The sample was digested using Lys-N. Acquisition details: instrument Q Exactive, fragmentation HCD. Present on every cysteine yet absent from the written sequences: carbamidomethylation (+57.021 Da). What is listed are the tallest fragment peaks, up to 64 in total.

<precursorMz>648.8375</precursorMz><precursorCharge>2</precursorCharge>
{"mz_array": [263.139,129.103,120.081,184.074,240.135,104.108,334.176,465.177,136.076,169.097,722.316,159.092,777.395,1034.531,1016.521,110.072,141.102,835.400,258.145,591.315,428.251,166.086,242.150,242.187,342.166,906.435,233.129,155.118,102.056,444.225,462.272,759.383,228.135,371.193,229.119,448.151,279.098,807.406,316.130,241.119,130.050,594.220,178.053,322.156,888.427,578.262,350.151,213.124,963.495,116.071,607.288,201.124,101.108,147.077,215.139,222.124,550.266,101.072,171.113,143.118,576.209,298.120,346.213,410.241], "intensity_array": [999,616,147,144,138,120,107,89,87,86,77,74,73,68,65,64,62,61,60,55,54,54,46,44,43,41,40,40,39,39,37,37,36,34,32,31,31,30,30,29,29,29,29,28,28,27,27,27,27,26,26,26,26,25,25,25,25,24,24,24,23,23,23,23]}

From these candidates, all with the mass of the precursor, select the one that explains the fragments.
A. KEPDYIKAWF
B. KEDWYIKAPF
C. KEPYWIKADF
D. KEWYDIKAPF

Option: D; peptide: KEWYDIKAPF. A count of matched b and y ions gives 2 for A, 9 for B, 2 for C and 11 for D.

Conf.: 99%
What each peak is:
| m/z | ion |
|---|---|
| 166.086 | y1 |
| 263.139 | y2 |
| 334.176 | y3 |
| 462.272 | y4 |
| 258.145 | b2 |
| 444.225 | b3 |
| 607.288 | b4 |
| 722.316 | b5 |
| 835.400 | b6 |
| 963.495 | b7 |
| 1034.531 | b8 |
| 240.135 | b2-H2O |
| 241.119 | b2-NH3 |
| 1016.521 | b8-H2O |
| 101.108 | a1 |
| 807.406 | a6 |
| 141.102 | AP-CO internal |
| 169.097 | AP internal |
| 201.124 | DI-CO internal |
| 229.119 | DI internal |
| 242.187 | IK internal |
| 279.098 | YD internal |
| 298.120 | EW-H2O internal |
| 316.130 | EW internal |
| 322.156 | WY-CO internal |
| 350.151 | WY internal |
| 428.251 | DIKA internal |
| 465.177 | WYD internal |
| 578.262 | WYDI internal |
| 594.220 | EWYD internal |
| 102.056 | immonium E |
| 120.081 | immonium F |
| 136.076 | immonium Y |
| 159.092 | immonium W |